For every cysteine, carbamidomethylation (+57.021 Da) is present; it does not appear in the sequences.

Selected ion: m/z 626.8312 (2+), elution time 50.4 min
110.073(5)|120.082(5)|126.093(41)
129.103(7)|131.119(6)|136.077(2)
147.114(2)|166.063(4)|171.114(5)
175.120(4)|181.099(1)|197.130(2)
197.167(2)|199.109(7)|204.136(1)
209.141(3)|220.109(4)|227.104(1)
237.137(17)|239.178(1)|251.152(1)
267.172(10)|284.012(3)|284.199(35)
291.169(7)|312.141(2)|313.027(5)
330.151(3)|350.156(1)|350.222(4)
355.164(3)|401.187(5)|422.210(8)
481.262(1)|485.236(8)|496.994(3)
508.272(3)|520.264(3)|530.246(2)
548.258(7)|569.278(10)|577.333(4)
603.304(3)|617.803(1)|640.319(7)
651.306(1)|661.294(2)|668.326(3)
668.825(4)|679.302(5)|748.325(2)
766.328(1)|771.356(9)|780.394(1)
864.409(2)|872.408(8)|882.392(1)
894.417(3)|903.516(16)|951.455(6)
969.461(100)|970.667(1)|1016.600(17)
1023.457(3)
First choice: [Acetyl]-LKPTMAFMSGK
Match probability: 98%
PTMs: acetylation on the N-terminus | Molecular formula: C56H93N13O15S2 | Monoisotopic mass: 1251.6356 Da | Precursor mass error: +9.8 ppm | Intensity explained: 58% | Bonds covered: 9 of 10 | Protein match: Hydroxysteroid dehydrogenase-like protein 2 (HSDL2, Q6YN16) | Residues: 384-394 | Species: Homo sapiens | Precursor neutral mass: 1251.648 Da | Order taken from the database: L1-K2
Explained peaks:
120.082 imm F
129.103 y1-H2O
147.114 y1
171.114 internal PT-CO
181.099 internal PT-H2O
199.109 internal PT
204.136 y2
267.172 b2-NH3
284.199 b2
291.169 y3
312.141 internal PTM-H2O
330.151 internal PTM
350.156 internal MAF
401.187 internal PTMA
422.210 y4
485.236 y9^2+
548.258 internal PTMAF
569.278 y5
640.319 y6
679.302 internal PTMAFM
771.356 y7
872.408 y8
951.455 y9-H2O
969.461 y9

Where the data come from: Sampled organism(s): Homo sapiens. Protein digestion was performed with trypsin. The technique used to fragment the peptides was HCD.